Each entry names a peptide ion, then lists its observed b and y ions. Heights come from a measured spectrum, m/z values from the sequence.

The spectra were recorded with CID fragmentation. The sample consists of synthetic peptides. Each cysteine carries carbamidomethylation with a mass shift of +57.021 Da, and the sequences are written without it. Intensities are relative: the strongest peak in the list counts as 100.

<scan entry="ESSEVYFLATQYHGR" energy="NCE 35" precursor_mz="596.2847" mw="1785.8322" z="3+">
<mzs>175.119 185.103 217.082 232.140 266.635 304.114 330.664 369.199 381.188 416.707 473.249 532.225 532.263 546.783 628.315 660.321 677.849 695.288 742.370 761.369 778.357 785.886 806.868 829.402 832.406 945.490 955.441 1092.558</mzs>
<intensities>1 1 1 1 1 1 1 1 7 7 13 2 2 27 100 1 32 1 7 1 1 6 4 13 1 1 1 1</intensities>
<ion>"y1" "y3++" "b2" "y2" "y4++" "b3" "y5++" "y3" "y6++" "y7++" "y8++" "b5" "y4" "y9++" "y10++" "y5" "y11++" "b6" "y12++" "y6" "b13++" "y13++" "b14++" "y14++" "y7" "y8" "b8" "y9"</ion>
</scan>

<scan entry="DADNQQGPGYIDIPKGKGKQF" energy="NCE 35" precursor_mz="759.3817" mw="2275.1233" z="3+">
<mzs>240.134 294.145 302.098 304.182 332.692 396.740 416.141 422.240 445.266 479.261 501.808 544.200 559.322 607.356 615.864 664.378 672.258 725.906 729.280 774.433 792.473 802.943 806.884 826.333 835.394 866.973 883.354 889.525 899.442 927.953 931.002 988.023 992.000 1002.609 1045.537 1046.417 1056.029 1117.636 1159.501 1230.720 1274.528 1387.612 1393.784 1547.858 1604.880</mzs>
<intensities>1 1 1 1 1 1 2 1 6 1 9 7 5 1 14 3 7 3 3 25 1 100 1 1 1 22 1 5 1 1 7 6 1 3 4 3 1 1 1 1 2 1 1 1 1</intensities>
<ion>"y4++" "y2" "b3" "y5++" "y6++" "y7++" "b4" "y3" "y8++" "y4" "y9++" "b5" "y10++" "y5" "y11++" "y6" "b6" "y13++" "b7" "y14++" "y7" "y15++" "b15++" "b8" "b16++" "y16++" "b9" "y8" "b17++" "b18++" "y17++" "y18++" "b19++" "y9" "y19++" "b10" "b20++" "y10" "b11" "y11" "b12" "b13" "y12" "y14" "y15"</ion>
</scan>

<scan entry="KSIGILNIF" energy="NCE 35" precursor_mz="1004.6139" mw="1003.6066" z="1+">
<mzs>329.218 386.240 393.213 499.324 506.297 612.408 619.381 676.403 726.451 789.487 839.535 876.519</mzs>
<intensities>1 1 1 12 2 24 1 6 16 5 100 6</intensities>
<ion>"b3" "b4" "y3" "b5" "y4" "b6" "y5" "y6" "b7" "y7" "b8" "y8"</ion>
</scan>

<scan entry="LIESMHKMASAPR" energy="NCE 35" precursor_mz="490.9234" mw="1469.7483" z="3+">
<mzs>172.108 175.119 227.175 251.143 272.172 316.663 343.209 356.178 356.218 380.710 420.226 430.241 443.250 449.240 485.746 501.278 514.760 521.265 558.276 564.781 574.291 600.299 622.797 632.318 648.826 679.339 711.349 760.413 839.444 897.472 970.485</mzs>
<intensities>1 1 8 1 1 1 1 2 2 4 1 5 1 4 1 5 2 5 9 1 1 1 100 4 1 13 1 1 1 1 1</intensities>
<ion>"y3++" "y1" "b2" "y5++" "y2" "y6++" "y3" "b6++" "b3" "y7++" "b7++" "y4" "b4" "y8++" "b8++" "y5" "y9++" "b9++" "y10++" "b10++" "b5" "b11++" "y11++" "y6" "b12++" "y12++" "b6" "y7" "b7" "y8" "b8"</ion>
</scan>

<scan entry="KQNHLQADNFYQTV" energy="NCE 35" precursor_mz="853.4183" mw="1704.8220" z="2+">
<mzs>257.161 347.193 371.204 468.238 508.263 510.256 525.260 598.794 621.347 657.324 668.320 680.326 725.341 744.355 749.405 771.367 789.371 794.879 820.442 886.394 935.469 957.431 1049.512 1085.490 1196.581 1198.574 1335.633 1359.644 1449.676 1487.703 1577.734 1588.750</mzs>
<intensities>1 3 1 1 6 3 1 5 16 4 2 19 1 100 17 8 10 79 17 2 22 5 7 9 21 4 2 24 2 3 1 1</intensities>
<ion>"b2" "y3" "b3" "b8++" "b4" "y4" "b9++" "b10++" "b5" "y5" "y11++" "b11++" "y12++" "b12++" "b6" "y6" "y13++" "b13++" "b7" "y7" "b8" "y8" "b9" "y9" "b10" "y10" "y11" "b11" "y12" "b12" "y13" "b13"</ion>
</scan>

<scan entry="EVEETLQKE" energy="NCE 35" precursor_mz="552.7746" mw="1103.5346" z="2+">
<mzs>229.118 259.153 276.155 358.161 404.214 438.719 479.248 487.203 488.253 517.298 588.251 618.346 701.335 747.388 829.394 876.431 957.489 975.499</mzs>
<intensities>10 29 100 5 58 26 23 6 3 43 4 65 14 44 48 56 30 1</intensities>
<ion>"b2" "y4++" "y2" "b3" "y3" "y7++" "b8++" "b4" "y8++" "y4" "b5" "y5" "b6" "y6" "b7" "y7" "b8" "y8"</ion>
</scan>

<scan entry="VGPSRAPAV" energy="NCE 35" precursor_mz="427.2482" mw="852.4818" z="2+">
<mzs>157.097 189.123 249.145 254.150 257.161 284.664 286.176 300.677 333.190 341.182 349.203 357.213 368.709 377.714 497.283 513.314 568.320 600.346 665.373 697.399 736.410 754.421</mzs>
<intensities>2 1 1 1 1 1 5 1 4 6 100 2 19 24 2 1 7 2 1 6 4 7</intensities>
<ion>"b2" "y2" "b5++" "b3" "y5++" "b6++" "y3" "y6++" "b7++" "b4" "y7++" "y4" "b8++" "y8++" "b5" "y5" "b6" "y6" "b7" "y7" "b8" "y8"</ion>
</scan>

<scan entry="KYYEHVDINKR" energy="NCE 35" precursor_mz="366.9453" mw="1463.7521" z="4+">
<mzs>152.111 175.119 177.452 209.132 215.794 228.118 241.115 265.674 274.138 292.166 294.503 303.214 312.480 323.188 337.517 350.175 361.169 372.722 388.189 391.872 410.703 417.257 441.251 446.226 455.229 468.217 505.773 524.759 530.341 581.780 584.271 587.304 645.368 668.836 721.330 744.436 820.399 881.495 935.426</mzs>
<intensities>1 6 1 3 1 1 1 77 1 1 10 9 1 9 1 1 1 19 1 15 1 9 29 100 2 29 20 2 3 1 1 9 3 1 1 1 1 1 1</intensities>
<ion>"y2++" "y1" "y4+++" "y3++" "y5+++" "b3++" "b5+++" "y4++" "b6+++" "b2" "y7+++" "y2" "b7+++" "y5++" "y8+++" "b8+++" "b5++" "y6++" "b9+++" "y9+++" "b6++" "y3" "y7++" "y10+++" "b3" "b7++" "y8++" "b8++" "y4" "b9++" "b4" "y9++" "y5" "y10++" "b5" "y6" "b6" "y7" "b7"</ion>
</scan>

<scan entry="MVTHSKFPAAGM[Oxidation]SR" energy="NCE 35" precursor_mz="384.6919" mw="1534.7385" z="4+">
<mzs>175.119 205.097 231.116 233.608 235.115 262.151 269.126 277.811 278.631 304.645 310.162 327.504 332.164 342.679 353.171 356.515 357.520 376.527 402.201 409.186 416.213 425.539 426.705 435.884 454.550 464.739 466.208 468.907 469.223 490.753 500.258 534.269 535.776 537.245 556.255 564.287 602.798 608.282 637.805 653.322 681.321 684.350 702.856 705.335 831.418 852.403 999.508</mzs>
<intensities>2 5 6 14 3 15 20 1 1 1 4 1 7 9 4 4 41 13 11 15 3 10 5 20 4 2 37 100 100 2 25 5 19 28 1 8 1 1 1 1 1 1 1 1 1 1 1</intensities>
<ion>"y1" "y3++" "b2" "y4++" "b4++" "y2" "y5++" "b7+++" "b5++" "y6++" "b8+++" "y9+++" "b3" "b6++" "y7++" "y10+++" "b10+++" "b11+++" "y11+++" "y3" "b7++" "b12+++" "y8++" "y12+++" "b13+++" "b8++" "y4" "y13+++" "b4" "y9++" "b9++" "y10++" "b10++" "y5" "b5" "b11++" "y11++" "y6" "b12++" "y12++" "b13++" "b6" "y13++" "y7" "b7" "y8" "b9"</ion>
</scan>

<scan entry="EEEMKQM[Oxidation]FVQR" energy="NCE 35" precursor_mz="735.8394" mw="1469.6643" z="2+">
<mzs>259.092 303.178 324.139 388.135 388.168 402.246 476.755 519.176 535.220 542.276 549.314 584.754 606.797 647.271 648.784 671.318 696.350 775.329 824.408 922.365 952.503 1069.433 1083.544 1168.501 1212.586 1296.560</mzs>
<intensities>2 22 1 21 21 20 13 7 3 52 41 2 40 8 3 42 63 11 100 5 41 6 19 9 3 9</intensities>
<ion>"b2" "y2" "b5++" "b3" "b6++" "y3" "y7++" "b4" "b8++" "y8++" "y4" "b9++" "y9++" "b5" "b10++" "y10++" "y5" "b6" "y6" "b7" "y7" "b8" "y8" "b9" "y9" "b10"</ion>
</scan>

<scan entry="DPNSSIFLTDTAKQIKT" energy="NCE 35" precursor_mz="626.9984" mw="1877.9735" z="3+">
<mzs>181.126 213.087 245.155 248.160 309.203 327.130 344.721 361.245 395.245 414.162 452.759 489.303 501.194 503.282 559.824 614.278 617.398 633.359 688.435 689.901 695.846 733.417 759.875 761.346 776.933 789.483 816.417 833.954 874.430 880.465 882.481 904.510 975.478 1005.557 1090.505 1118.642 1191.553 1262.590 1265.710 1390.685 1518.743 1631.828</mzs>
<intensities>1 6 2 3 2 3 1 1 4 9 4 4 4 11 20 3 7 29 3 47 2 91 11 7 81 6 17 100 7 11 4 4 2 5 1 1 1 1 1 1 1 1</intensities>
<ion>"y3++" "b2" "y4++" "y2" "y5++" "b3" "y6++" "y3" "y7++" "b4" "y8++" "y4" "b5" "y9++" "y10++" "b6" "y5" "y11++" "y6" "y12++" "b13++" "y13++" "b14++" "b7" "y14++" "y7" "b15++" "y15++" "b8" "b16++" "y16++" "y8" "b9" "y9" "b10" "y10" "b11" "b12" "y11" "b13" "b14" "b15"</ion>
</scan>

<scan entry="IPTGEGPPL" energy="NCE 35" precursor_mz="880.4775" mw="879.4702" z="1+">
<mzs>312.192 326.207 369.213 383.229 498.256 512.271 555.277 569.293 652.330 670.341 749.383 767.393</mzs>
<intensities>2 84 3 23 64 4 51 16 34 21 20 100</intensities>
<ion>"b3" "y3" "b4" "y4" "b5" "y5" "b6" "y6" "b7" "y7" "b8" "y8"</ion>
</scan>

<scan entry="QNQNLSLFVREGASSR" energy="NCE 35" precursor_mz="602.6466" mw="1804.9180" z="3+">
<mzs>175.095 175.119 210.614 239.124 243.109 262.151 349.183 371.167 381.696 420.220 431.230 477.242 485.210 504.765 561.307 598.294 604.823 606.284 661.365 685.326 693.860 718.386 729.378 762.385 772.894 782.416 798.410 816.410 839.437 861.454 945.479 1008.522 1044.547 1563.824</mzs>
<intensities>3 3 1 2 7 3 11 5 54 9 50 25 8 100 74 11 7 5 75 5 2 93 4 2 4 78 4 7 13 2 1 1 1 1</intensities>
<ion>"y3++" "y1" "y4++" "y5++" "b2" "y2" "y3" "b3" "y7++" "y4" "y8++" "y5" "b4" "y9++" "y10++" "b5" "y11++" "y6" "y12++" "b6" "b12++" "y13++" "b13++" "y7" "b14++" "y14++" "b7" "b15++" "y15++" "y8" "b8" "y9" "b9" "y14"</ion>
</scan>